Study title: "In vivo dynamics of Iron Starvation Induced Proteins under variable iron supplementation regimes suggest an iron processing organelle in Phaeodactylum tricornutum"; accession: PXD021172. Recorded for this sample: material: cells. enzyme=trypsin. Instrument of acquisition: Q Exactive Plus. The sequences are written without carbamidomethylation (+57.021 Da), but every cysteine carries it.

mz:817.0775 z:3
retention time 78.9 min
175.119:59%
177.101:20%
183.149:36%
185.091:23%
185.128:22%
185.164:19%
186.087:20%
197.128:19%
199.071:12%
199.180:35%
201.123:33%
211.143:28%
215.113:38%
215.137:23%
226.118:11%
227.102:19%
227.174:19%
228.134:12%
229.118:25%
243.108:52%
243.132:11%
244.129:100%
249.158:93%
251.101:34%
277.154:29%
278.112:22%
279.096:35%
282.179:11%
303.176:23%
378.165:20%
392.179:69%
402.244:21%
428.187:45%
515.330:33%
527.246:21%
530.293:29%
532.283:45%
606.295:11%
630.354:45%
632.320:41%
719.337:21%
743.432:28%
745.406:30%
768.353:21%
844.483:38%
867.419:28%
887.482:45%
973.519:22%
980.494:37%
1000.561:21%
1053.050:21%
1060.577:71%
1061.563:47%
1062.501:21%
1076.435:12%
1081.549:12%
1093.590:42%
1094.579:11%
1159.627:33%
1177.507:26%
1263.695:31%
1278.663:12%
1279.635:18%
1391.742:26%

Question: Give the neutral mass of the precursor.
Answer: 2448.211 Da, found by subtracting 1.00728 from the m/z and multiplying the difference by 3.

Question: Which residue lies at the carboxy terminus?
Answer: Arginine (R)

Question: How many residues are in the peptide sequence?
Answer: 23 amino acid residues.

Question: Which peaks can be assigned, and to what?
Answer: y1 +R at 175.119, y3 +AG at 303.176, y4 +V at 402.244, y5 +L at 515.330, y6 +D at 630.354, y7 +L at 743.432, y8 +T at 844.483, y9 +E at 973.519, y11 +VS at 1159.627, b2 +YN at 278.112, b11 at 1177.507, y2-NH3 at 215.113, internal-VAG at 228.134, internal-NAG at 243.108

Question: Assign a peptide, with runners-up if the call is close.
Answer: {"YNAGEVTEQNALVSETLDLVAGR": "very high, 99%"}

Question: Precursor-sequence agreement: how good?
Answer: Expected m/z 817.0784; deviation -1.1 ppm.

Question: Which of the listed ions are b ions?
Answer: b2 and b11.

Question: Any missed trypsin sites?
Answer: None.